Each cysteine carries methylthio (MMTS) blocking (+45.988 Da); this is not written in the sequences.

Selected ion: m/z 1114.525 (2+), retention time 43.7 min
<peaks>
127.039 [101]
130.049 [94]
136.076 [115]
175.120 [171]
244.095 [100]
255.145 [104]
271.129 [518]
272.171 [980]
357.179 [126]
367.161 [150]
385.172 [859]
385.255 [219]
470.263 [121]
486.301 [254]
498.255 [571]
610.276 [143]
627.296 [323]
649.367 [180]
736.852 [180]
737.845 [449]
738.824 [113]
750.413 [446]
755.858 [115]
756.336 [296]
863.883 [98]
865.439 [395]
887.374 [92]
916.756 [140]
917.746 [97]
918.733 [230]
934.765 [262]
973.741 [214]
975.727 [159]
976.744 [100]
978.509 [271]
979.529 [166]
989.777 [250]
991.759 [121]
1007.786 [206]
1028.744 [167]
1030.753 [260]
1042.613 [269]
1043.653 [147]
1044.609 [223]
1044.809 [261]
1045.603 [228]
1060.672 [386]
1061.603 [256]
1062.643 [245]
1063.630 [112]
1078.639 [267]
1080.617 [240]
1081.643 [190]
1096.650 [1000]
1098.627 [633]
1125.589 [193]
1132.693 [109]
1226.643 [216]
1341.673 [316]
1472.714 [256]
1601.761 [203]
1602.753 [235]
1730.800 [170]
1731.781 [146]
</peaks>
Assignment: [Formyl]-LENLEEMDTFLDTYTLPR, strong, 85%
Elemental formula: C98H150N22O35S
Explained intensity: 50%
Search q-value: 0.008
Protein: LINE-1 retrotransposable element ORF2 protein (O00370)
Species: Homo sapiens
Measured neutral mass: 2227.035 Da
Annotation: 175.120: y1, 272.171: y2, 385.255: y3, 486.301: y4, 649.367: y5, 750.413: y6, 865.439: y7, 978.509: y8, 1125.589: y9, 1226.643: y10, 1341.673: y11, 1472.714: y12, 736.852: y12++, 1601.761: y13, 1730.800: y14, 271.129: b2, 385.172: b3, 498.255: b4, 627.296: b5, 756.336: b6, 887.374: b7, 255.145: y2-NH3, 367.161: b3-H2O, 610.276: b5-NH3, 357.179: a3, 470.263: a4, 244.095: int EN, 136.076: immonium Y, 1602.753: y13 isotope

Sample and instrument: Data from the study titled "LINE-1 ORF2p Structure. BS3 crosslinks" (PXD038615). The biological source of the sample is Homo sapiens. Recombinant full-length ORF2p (expressed in Sf9 insect cells) cross-linked with BS3, digested, analysed by LC-MS/MS on an Orbitrap Exploris 480 for cross-link identification. Sample conditions: material: purified full-length ORF2p protein; treatment: BS3 cross-linker. The proteins underwent trypsin digestion. Mass spectrometer Orbitrap Exploris 480, fragmentation HCD.